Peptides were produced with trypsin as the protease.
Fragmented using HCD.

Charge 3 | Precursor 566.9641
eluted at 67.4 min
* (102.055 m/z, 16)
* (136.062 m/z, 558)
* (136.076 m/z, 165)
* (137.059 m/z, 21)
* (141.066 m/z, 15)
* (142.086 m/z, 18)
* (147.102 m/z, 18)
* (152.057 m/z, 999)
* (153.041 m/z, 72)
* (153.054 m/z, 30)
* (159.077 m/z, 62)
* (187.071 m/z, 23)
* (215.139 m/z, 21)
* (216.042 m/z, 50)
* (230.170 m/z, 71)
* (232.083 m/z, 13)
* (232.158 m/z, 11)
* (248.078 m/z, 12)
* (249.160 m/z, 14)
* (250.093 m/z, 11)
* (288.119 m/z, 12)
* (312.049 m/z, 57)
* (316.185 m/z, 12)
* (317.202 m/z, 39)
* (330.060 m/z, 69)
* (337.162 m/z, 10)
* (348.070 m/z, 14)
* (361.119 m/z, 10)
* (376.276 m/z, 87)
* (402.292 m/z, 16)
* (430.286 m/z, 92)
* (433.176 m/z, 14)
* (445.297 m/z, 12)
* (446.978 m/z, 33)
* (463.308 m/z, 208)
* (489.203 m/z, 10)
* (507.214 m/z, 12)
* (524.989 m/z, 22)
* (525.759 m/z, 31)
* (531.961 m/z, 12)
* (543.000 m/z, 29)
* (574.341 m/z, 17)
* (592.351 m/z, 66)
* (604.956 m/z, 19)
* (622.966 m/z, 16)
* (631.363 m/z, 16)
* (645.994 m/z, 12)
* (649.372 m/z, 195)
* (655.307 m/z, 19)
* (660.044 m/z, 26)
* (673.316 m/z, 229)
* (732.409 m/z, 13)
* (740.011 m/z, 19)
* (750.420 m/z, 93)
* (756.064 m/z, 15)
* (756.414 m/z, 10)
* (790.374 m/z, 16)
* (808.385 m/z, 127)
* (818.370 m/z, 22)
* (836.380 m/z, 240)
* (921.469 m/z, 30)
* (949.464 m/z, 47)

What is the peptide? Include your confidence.
[TMT6plex]-SIY[Phospho]YITGESK[TMT6plex], very strong

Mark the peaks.
102.055 -> immonium E | 136.076 -> immonium Y | 216.042 -> immonium Y(ph) | 230.170 -> cleaved tag | 232.158 -> y2 2+ | 288.119 -> internal-TGE | 316.185 -> y4-H2O 2+ | 317.202 -> b1 | 376.276 -> y1 | 402.292 -> a2 | 430.286 -> b2 | 445.297 -> y2-H2O | 463.308 -> y2 | 574.341 -> y3-H2O | 592.351 -> y3 | 631.363 -> y4-H2O | 649.372 -> y4 | 655.307 -> b3-H2O | 673.316 -> b3 | 732.409 -> y5-H2O | 750.420 -> y5 | 808.385 -> a4 | 818.370 -> b4-H2O | 836.380 -> b4 | 921.469 -> a5 | 949.464 -> b5

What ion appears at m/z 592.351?
The signal at m/z 592.351 is annotated y3: the last 3 residues (ESK), charge 1+.

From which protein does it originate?
Heat shock protein HSP 90-beta (HSP90AB1, P08238), residues 482 to 491 (shared; other genes: 1).

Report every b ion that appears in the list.
b1, b2, b3, b4 and b5.

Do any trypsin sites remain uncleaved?
Zero missed sites.